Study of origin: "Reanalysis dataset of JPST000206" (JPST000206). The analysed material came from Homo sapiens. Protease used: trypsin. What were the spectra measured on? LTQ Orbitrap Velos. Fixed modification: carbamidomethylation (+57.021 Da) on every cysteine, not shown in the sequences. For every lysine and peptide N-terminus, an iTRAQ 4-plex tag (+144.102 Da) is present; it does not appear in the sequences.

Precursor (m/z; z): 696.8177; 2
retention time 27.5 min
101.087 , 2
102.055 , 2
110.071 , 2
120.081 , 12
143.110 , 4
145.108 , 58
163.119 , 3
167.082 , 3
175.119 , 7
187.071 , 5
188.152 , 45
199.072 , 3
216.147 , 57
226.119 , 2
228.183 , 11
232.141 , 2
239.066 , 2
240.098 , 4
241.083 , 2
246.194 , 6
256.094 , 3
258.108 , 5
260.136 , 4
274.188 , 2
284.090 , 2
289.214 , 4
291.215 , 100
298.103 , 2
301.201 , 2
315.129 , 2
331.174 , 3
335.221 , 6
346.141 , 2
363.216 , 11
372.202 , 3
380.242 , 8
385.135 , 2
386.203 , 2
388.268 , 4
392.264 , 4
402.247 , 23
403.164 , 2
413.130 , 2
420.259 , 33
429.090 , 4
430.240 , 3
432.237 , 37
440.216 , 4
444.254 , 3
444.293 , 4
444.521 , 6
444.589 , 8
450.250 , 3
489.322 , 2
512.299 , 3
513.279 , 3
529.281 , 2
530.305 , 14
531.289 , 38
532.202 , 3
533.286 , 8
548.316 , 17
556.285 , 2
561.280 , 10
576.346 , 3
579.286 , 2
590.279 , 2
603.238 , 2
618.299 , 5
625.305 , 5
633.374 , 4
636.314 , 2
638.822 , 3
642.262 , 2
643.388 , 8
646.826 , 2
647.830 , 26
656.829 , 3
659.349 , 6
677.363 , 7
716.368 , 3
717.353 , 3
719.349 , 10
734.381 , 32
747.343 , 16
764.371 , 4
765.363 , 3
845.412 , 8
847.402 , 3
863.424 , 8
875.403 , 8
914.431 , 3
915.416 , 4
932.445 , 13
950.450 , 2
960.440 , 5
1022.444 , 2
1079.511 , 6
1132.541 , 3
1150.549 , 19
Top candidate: AFS(+79.97)EGEQEK (confidence 99%)
Elemental formula: C51[13C]6H90N13[15N]2O23P | Calculated monoisotopic mass: 1391.6214 Da | Share of listed intensity explained: 71% | Bond coverage: 8 of 8 | Protein: Probable helicase senataxin (SETX, Q7Z333) | Residues: 2637-2645 | Protein's organism: Homo sapiens | Stretches of unproven order: none
Assignments: 291.215 (y1); 145.108 (whole tag); 216.147 (b1); 188.152 (a1); 531.289 (y3-NH3); 432.237 (b3-H3PO4); 420.259 (y2); 734.381 (y5); 647.830 (prec-H3PO4++); 402.247 (y2-H2O); 548.316 (y3); 747.343 (b6-H3PO4); 530.305 (y3-H2O); 932.445 (y7-H3PO4); 120.081 (Imm-F); 363.216 (b2); 561.280 (b4-H3PO4); 863.424 (y6); 845.412 (y6-H2O); 875.403 (b7-H3PO4); 677.363 (y4); 659.349 (y4-H2O); 1079.511 (y8-H3PO4); 335.221 (a2); 258.108 (internal EQ); 618.299 (b5-H3PO4); 187.071 (internal EG); 240.098 (internal EQ-H2O); 716.368 (y5-H2O); 717.353 (y5-NH3); 315.129 (internal GEQ); 274.188 (y1-NH3); 102.055 (Imm-E)